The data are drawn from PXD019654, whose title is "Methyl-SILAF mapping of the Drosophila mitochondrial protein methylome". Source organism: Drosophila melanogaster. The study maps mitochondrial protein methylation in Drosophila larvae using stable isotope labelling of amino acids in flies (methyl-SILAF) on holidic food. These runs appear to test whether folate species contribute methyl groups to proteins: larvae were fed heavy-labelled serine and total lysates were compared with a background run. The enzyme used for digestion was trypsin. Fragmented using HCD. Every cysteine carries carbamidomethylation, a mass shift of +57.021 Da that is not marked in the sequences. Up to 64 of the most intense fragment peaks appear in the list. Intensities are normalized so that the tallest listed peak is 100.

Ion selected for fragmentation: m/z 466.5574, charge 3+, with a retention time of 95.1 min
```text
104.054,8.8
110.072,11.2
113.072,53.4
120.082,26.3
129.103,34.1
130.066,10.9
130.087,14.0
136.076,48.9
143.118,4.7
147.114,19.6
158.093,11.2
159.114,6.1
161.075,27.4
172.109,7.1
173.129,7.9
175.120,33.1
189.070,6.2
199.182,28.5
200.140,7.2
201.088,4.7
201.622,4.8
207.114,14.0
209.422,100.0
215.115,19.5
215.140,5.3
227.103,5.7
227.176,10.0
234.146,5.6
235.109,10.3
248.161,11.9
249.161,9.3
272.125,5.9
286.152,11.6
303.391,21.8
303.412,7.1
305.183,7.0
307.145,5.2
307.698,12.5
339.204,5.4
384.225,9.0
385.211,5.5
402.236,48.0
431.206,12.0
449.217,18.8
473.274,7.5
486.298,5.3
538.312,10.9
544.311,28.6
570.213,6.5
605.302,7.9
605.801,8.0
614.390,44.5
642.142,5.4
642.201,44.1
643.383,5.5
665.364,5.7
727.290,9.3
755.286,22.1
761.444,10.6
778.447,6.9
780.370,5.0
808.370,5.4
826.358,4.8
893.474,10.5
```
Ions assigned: 147.114 y1+ +K, 248.161 y2+ +T, 305.183 y3+ +G, 402.236 y4+ +P, 201.622 y4++, 473.274 y5+ +A, 544.311 y6+ +A, 643.383 y7+ +V, 893.474 y9+ +D[Cation:Na]L, 605.302 y13++, 189.070 b2+ +GM, 642.201 b7+, 755.286 b8+ +L, 129.103 y1-H2O+, 130.087 y1-NH3+, 384.225 y4-H2O+, 385.211 y4-NH3+, 161.075 a2+, 727.290 a8+, 339.204 int. VAAP, 104.054 imm(M), 605.801 y13++ M+1
ID: GMGGAMDLVAAPGTK with a sodium ion in place of a proton (+21.982 Da); the site is not settled, probability 90%